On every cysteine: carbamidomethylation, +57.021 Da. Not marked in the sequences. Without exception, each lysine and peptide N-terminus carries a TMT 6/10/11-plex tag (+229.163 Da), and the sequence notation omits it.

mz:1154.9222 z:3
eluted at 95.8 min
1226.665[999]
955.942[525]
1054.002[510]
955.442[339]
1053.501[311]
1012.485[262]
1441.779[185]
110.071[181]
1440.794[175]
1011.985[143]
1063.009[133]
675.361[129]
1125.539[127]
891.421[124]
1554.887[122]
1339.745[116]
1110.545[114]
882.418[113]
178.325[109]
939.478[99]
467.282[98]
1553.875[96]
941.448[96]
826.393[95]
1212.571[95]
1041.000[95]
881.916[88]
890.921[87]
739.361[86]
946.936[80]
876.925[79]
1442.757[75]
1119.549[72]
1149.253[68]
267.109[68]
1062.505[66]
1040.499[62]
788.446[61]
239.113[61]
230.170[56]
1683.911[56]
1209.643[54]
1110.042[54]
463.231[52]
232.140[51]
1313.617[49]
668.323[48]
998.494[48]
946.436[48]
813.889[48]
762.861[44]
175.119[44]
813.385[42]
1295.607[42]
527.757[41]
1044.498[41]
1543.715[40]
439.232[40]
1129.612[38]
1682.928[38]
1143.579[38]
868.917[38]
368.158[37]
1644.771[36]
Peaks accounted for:
* 175.12 = y1 +R
* 232.14 = y2 +G
* 675.36 = y6
* 788.45 = y7 +I
* 1129.61 = y10 +NNL
* 1226.67 = y11 +P
* 1339.75 = y12 +I
* 1440.79 = y13 +T
* 1553.88 = y14 +L
* 1682.93 = y15 +E
* 668.32 = b3 +GYW[+31.9898]
* 739.36 = b4 +A
* 826.39 = b5 +S
* 939.48 = b6 +L
* 1125.54 = b8 +DA
* 1212.57 = b9 +S
* 1313.62 = b10 +T
* 890.92 = b14++
* 955.44 = b15++ +E
* 1011.99 = b16++ +L
* 1062.51 = b17++ +T
* 1209.64 = y11-NH3
* 1295.61 = b10-H2O
* 881.92 = b14-H2O++
* 946.44 = b15-H2O++
* 946.94 = b15-NH3++
* 1053.50 = b17-H2O++
* 1054.00 = b17-NH3++
* 1110.04 = b18-H2O++
* 1110.55 = b18-NH3++
* 1149.25 = precursor-NH3+++
* 239.11 = int(TH)
* 267.11 = int(HE)
* 368.16 = int(THE)
* 439.23 = int(IPNN)
* 110.07 = immonium H
* 230.17 = intact tag
* 882.42 = b14-H2O++ isotope
* 891.42 = b14++ isotope
* 955.94 = b15++ isotope
* 1012.49 = b16++ isotope
* 1063.01 = b17++ isotope
* 1554.89 = y14 isotope
Best hit: GYW[+31.9898]ASLDASTQTTHELTIPNNLIGCIIGR
Confidence: 85%
Theoretical neutral mass: 3461.7452 Da
Mass error: -0.1 ppm
Matched intensity: 81%
Bonds covered: 17 of 28
Protein match: Poly(rC)-binding protein 1 (PCBP1, Q15365)
Location: 269-297
Order taken from the database: G1-W3, D7-A8, Q11-H14, N20-L22, G24-I27

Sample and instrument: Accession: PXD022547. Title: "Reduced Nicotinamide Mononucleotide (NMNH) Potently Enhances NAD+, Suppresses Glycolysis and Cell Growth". The sample comes from Homo sapiens. Recorded for this sample: material: cultured cells. Protein cleavage by trypsin. Spectra were acquired by HCD fragmentation; the instrument was Orbitrap Fusion Lumos.